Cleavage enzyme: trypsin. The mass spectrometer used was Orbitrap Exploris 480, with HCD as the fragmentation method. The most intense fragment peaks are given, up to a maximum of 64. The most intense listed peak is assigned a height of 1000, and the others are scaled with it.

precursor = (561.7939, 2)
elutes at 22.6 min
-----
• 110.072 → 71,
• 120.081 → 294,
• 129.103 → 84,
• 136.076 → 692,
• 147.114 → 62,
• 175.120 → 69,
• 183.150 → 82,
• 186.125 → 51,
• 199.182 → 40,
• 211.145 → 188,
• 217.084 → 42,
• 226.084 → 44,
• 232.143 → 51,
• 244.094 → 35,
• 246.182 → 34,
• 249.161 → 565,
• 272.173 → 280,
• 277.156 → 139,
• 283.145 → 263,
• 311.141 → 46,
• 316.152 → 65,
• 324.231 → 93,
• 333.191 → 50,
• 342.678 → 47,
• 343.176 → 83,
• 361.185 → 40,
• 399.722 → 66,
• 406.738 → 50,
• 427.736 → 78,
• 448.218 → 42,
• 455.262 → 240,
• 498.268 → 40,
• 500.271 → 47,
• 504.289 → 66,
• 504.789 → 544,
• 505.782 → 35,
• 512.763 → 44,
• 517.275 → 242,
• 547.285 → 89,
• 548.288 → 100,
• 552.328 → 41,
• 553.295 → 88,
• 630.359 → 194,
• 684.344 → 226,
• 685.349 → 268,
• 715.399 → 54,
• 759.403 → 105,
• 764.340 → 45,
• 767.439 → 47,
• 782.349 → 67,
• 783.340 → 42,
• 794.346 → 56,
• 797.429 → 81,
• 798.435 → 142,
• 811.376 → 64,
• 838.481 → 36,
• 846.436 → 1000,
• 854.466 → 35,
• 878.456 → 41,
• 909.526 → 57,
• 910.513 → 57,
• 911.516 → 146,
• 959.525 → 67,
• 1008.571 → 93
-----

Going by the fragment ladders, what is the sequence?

Neutral precursor mass: 1121.573 Da, from m/z 561.7939 at charge 2+.

y ladder, read from the C-terminal end, beginning with water plus a proton (19.018):
y1 175.120: +156.102 = R
y2 232.143: +57.023 = G
y3 361.185: +129.042 = E
y(n) 517.275: +156.090 = a mass that would fit R, or G + V
y(n) 630.359: +113.084 = L/I
y(n) 759.403: +129.044 = E
y(n) 846.436: +87.033 = S
y(n) 959.525: +113.089 = L/I
Delta (MH+ - last y): 163.06 = Y

So far the sequence reads YLSEL{156.090}EGR, with masses in place of the unread parts. I and L are not distinguished.

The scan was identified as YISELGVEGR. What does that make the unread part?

GV accounts for the 156.090 gap (calc. 156.090).
The whole peptide comes to 1121.572 Da, against 1121.573 measured.

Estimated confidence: 0.99
Fragment ions: imm(Y) at 136.076, y1 at 175.120, y2 at 232.143, a2 at 249.161, b2 at 277.156, y3-H2O at 343.176, y3 at 361.185, y5 at 517.275, y6 at 630.359, y7 at 759.403, y8 at 846.436, y9 at 959.525